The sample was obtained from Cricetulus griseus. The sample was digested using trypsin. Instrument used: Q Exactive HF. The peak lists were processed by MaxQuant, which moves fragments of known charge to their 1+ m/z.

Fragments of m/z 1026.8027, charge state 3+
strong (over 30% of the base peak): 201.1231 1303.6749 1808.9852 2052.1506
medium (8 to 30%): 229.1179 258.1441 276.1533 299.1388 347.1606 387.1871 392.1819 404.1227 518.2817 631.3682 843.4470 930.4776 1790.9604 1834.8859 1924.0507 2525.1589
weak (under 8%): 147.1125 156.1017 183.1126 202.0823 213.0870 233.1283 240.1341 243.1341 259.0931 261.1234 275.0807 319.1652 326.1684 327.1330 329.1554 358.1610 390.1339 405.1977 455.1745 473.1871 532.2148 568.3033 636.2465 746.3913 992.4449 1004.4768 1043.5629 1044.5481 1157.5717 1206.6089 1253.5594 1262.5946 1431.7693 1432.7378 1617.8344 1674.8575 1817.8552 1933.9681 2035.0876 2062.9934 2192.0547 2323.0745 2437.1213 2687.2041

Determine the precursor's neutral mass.
Result 3077.386 Da; calc: (m/z − 1.00728) × 3.

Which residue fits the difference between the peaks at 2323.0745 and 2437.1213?
The residue matching the gap of 114.0468 is asparagine (N), residue mass 114.0429.

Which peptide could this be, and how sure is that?
DIYYSNMEEVC[Carbamidomethyl]GGEKPYLSPDILEEK
Reliability: 99%
Not ruled out: none close

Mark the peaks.
147.11  y1
201.12  a2
202.08  internal SN
213.09  internal PD
229.12  b2
233.13  internal PY-CO
243.13  internal LE
258.14  y2-H2O
259.09  internal EE
261.12  internal PY
275.08  internal C[Carbamidomethyl]GG
276.15  y2
299.14  internal YY-CO
326.17  internal PDI
327.13  internal YY
358.16  internal EEV
387.19  y3-H2O
390.13  internal MEE
392.18  b3
404.12  internal C[Carbamidomethyl]GGE
405.20  y3
518.28  y4
631.37  y5
746.39  y6
843.45  y7
930.48  y8
1043.56  y9
1303.67  y11
1431.77  y12
1617.83  y14
1674.86  y15
1817.86  y16-NH3
1834.89  y16
1933.97  y17
2062.99  y18
2192.05  y19
2323.07  y20
2437.12  y21
2687.20  y23

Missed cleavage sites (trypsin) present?
None present.

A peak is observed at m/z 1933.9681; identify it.
The peak at m/z 1933.9681 is y17: the last 17 residues (VCGGEKPYLSPDILEEK), charge 1+.